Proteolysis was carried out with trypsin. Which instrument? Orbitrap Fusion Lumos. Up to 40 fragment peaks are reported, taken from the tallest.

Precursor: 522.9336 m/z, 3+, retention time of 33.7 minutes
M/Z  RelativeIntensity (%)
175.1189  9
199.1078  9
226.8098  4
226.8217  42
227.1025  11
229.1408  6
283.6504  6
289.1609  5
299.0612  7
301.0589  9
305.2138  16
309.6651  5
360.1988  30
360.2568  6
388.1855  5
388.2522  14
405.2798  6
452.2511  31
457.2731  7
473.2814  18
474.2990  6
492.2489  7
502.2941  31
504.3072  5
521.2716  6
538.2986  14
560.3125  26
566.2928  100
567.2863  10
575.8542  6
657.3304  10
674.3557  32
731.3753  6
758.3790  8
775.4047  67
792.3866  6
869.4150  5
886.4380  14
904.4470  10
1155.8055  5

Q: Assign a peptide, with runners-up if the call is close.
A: (tmtpro)-M(ox)NPETNSIANR
Conf.: confident

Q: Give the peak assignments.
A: 566.2928 is b2, 775.4047 is y7, 674.3557 is y6, 452.2511 is b1, 502.2941 is b2-CH4SO, 360.1988 is y3, 560.3125 is y5, 473.2814 is y4, 305.2138 is tag ion, 538.2986 is a2, 886.4380 is y8-H2O, 227.1025 is int(PE), 657.3304 is y6-NH3, 904.4470 is y8, 175.1189 is y1, 199.1078 is int(PE-CO), 758.3790 is y7-NH3, 492.2489 is y9-H2O^2+, 792.3866 is b4, 289.1609 is y2

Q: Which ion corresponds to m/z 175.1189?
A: At m/z 175.1189 the ion is y1, which denotes the last residue (R), charge 1+.

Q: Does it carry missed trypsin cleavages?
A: None were missed.

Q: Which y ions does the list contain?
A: y1, y2, y3, y4, y5, y6, y7 and y8.

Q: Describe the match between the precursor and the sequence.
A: With a calculated m/z of 522.9337, the error comes to -0.2 ppm.